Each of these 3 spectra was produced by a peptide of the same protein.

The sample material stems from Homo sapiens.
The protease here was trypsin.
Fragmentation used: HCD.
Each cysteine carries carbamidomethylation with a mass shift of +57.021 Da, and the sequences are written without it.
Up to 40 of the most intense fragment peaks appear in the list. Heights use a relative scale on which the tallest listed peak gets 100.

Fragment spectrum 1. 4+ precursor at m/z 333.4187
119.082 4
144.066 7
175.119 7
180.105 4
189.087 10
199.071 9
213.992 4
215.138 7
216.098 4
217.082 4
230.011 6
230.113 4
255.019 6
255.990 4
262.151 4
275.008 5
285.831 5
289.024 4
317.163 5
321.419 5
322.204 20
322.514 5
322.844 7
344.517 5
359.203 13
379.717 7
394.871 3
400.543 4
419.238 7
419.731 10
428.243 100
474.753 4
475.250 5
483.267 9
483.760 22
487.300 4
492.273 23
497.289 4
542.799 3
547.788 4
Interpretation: MDTQPDRKPSR (99%)
Identified fragments:
ion	m/z
y1	175.119
y3 2+	180.105
int DT-CO	189.087
int DT-H2O	199.071
y5 3+	215.138
int DT	217.082
int TQ	230.113
y2	262.151
y7 3+	285.831
y5 2+	322.204
y3	359.203
y6 2+	379.717
y10 3+	400.543
y7-H2O 2+	419.238
y7-NH3 2+	419.731
y7 2+	428.243
y8-H2O 2+	483.267
y8-NH3 2+	483.760
y4	487.300
y8 2+	492.273
y9 2+	542.799

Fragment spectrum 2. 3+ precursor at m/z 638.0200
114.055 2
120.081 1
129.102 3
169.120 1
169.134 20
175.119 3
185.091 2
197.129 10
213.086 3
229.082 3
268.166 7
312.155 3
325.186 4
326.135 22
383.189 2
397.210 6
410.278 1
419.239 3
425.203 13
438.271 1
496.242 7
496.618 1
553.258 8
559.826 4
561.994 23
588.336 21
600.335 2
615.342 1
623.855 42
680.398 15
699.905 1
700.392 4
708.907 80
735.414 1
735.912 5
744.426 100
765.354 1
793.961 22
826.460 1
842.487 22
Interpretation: [Acetyl]-ADPVAGIAGSAAKSVRPFR (99%)
Identified fragments:
ion	m/z
b1	114.055
imm F	120.081
int PV-CO	169.134
y1	175.119
int DP-CO	185.091
int PV	197.129
int DP	213.086
b2	229.082
int PVA	268.166
int DPV	312.155
int PVAG	325.186
b3	326.135
a4	397.210
y3	419.239
b4	425.203
int PVAGI	438.271
b5	496.242
b6	553.258
y10 2+	559.826
y17 3+	561.994
y11 2+	588.336
y18 3+	600.335
y12-NH3 2+	615.342
y12 2+	623.855
y13 2+	680.398
y14-H2O 2+	699.905
y14-NH3 2+	700.392
y14 2+	708.907
y15-H2O 2+	735.414
y15-NH3 2+	735.912
y15 2+	744.426
y16 2+	793.961
y17 2+	842.487

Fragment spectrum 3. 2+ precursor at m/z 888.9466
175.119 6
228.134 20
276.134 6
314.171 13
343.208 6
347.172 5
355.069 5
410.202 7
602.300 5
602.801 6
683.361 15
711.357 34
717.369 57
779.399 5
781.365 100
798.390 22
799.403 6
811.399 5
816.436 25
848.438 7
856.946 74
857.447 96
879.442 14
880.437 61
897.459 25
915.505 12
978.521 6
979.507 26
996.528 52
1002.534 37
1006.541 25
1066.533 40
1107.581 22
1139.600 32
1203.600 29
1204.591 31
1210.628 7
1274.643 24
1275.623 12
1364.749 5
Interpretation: GVAFQAHSVVPGSFM[Oxidation]AR (99%)
Identified fragments:
ion	m/z
y1	175.119
b3	228.134
int FQ	276.134
int AFQ	347.172
y11 2+	602.300
y11 2+ M+1	602.801
a7	683.361
b7	711.357
y7-CH4SO	717.369
y7	781.365
b8	798.390
y8-CH4SO	816.436
precursor-CH4SO 2+	856.946
precursor-CH4SO 2+ M+1	857.447
b9-H2O	879.442
y8	880.437
b9	897.459
y9-CH4SO	915.505
b10-H2O	978.521
y9	979.507
b10	996.528
y10-CH4SO	1002.534
y10	1066.533
y11-CH4SO	1139.600
y11	1203.600
y12-CH4SO	1210.628
y12	1274.643

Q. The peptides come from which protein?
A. GAS2-like protein 1 (GAS2L1, Q99501).

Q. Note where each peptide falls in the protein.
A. ADPVAGIAGSAAKSVRPFR (2-20), GVAFQAHSVVPGSFMAR (84-100), MDTQPDRKPSR (636-646).

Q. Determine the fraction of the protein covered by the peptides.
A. Of 681 residues, they cover 47 (7%).